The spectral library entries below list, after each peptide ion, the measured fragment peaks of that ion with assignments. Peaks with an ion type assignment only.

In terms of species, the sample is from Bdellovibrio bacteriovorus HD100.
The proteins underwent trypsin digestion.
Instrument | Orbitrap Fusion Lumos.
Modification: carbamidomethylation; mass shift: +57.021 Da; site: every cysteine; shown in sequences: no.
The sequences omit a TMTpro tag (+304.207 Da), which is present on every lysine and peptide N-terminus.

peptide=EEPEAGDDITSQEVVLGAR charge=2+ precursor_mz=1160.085
    [303.177, 14] y3
    [305.214, 9] whole tag
    [406.261, 6] a1
    [416.260, 14] y4
    [434.256, 77] b1
    [515.328, 15] y5
    [535.305, 27] a2
    [563.299, 100] b2
    [614.397, 23] y6
    [761.396, 4] a4
    [789.392, 33] b4
    [860.429, 21] b5
    [958.529, 13] y9
    [1032.477, 29] b7
    [1059.581, 24] y10
    [1147.503, 33] b8
    [1151.076, 47] prec-H2O++
    [1172.660, 71] y11
    [1260.593, 17] b9
    [1287.687, 56] y12
    [1361.638, 8] b10
    [1402.717, 8] y13
    [1459.735, 29] y14
    [1530.777, 42] y15
    [1756.865, 85] y17
    [1867.900, 7] y18-H2O
    [1885.916, 29] y18
Confidence: confident

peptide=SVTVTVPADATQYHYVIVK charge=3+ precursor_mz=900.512
    [273.134, 10] internal-YH-CO
    [284.123, 18] internal-PAD
    [301.129, 18] internal-YH
    [305.214, 11] whole tag
    [355.161, 16] internal-PADA
    [392.246, 16] b1
    [400.198, 6] internal-HYV
    [451.319, 77] y1
    [456.206, 8] internal-PADAT
    [464.195, 6] internal-YHY
    [491.314, 21] b2
    [513.285, 8] internal-HYVI
    [531.834, 12] y6++
    [550.388, 68] y2
    [584.268, 14] internal-PADATQ
    [592.362, 22] b3
    [613.367, 6] y7++
    [663.473, 63] y3
    [673.425, 6] b4-H2O
    [691.430, 34] b4
    [762.540, 62] y4
    [763.444, 7] y10++
    [774.467, 24] b5-H2O
    [792.478, 50] b5
    [873.535, 51] b6-H2O
    [887.967, 35] b14++
    [891.546, 100] b6
    [894.846, 12] prec-NH3+++
    [925.603, 52] y5
    [969.495, 15] b15++
    [970.000, 31] b15++ isotope
    [1019.034, 11] b16++
    [1019.536, 27] b16++ isotope
    [1062.663, 27] y6
    [1075.572, 12] b17++
    [1174.666, 11] b9
    [1225.727, 10] y7
    [1346.758, 6] b11
    [1474.819, 6] b12
    [1637.874, 11] b13
    [1808.974, 16] y13
Confidence: confident

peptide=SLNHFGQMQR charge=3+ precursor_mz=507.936
    [110.071, 76] imm. H
    [257.140, 4] internal-HF-CO
    [260.107, 3] internal-QM
    [285.136, 4] internal-HF
    [286.151, 7] y2-NH3
    [303.178, 4] y2
    [305.213, 9] whole tag
    [370.206, 14] b4-NH3++
    [378.720, 20] b4++
    [392.247, 21] b1
    [417.192, 5] y3-NH3
    [434.219, 8] y3
    [452.217, 8] y7++
    [452.257, 5] b5++
    [477.337, 6] a2
    [480.767, 3] b6++
    [505.330, 24] b2
    [562.278, 6] y4
    [591.378, 14] a3
    [602.271, 5] y5-NH3
    [619.300, 87] y5
    [619.376, 100] b3
    [728.441, 3] a4
    [739.409, 7] b4-NH3
    [749.343, 4] y6-NH3
    [756.435, 4] b4
    [766.365, 63] y6
    [903.428, 9] y7
    [1017.463, 4] y8
    [1018.471, 4] y8 isotope
Confidence: confident

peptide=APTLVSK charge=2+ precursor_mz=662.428
    [294.180, 5] internal-PTL-H2O
    [305.214, 23] whole tag
    [312.191, 6] internal-PTL
    [348.256, 29] a1
    [376.251, 100] b1
    [411.259, 4] internal-PTLV
    [433.308, 6] y1-H2O
    [451.320, 25] y1
    [498.295, 2] internal-PTLVS
    [538.351, 40] y2
    [574.351, 11] b3
    [637.419, 19] y3
    [687.434, 14] b4
    [750.502, 7] y4
    [786.504, 14] b5
    [851.552, 3] y5
    [873.542, 4] b6
    [948.602, 32] y6
Confidence: confident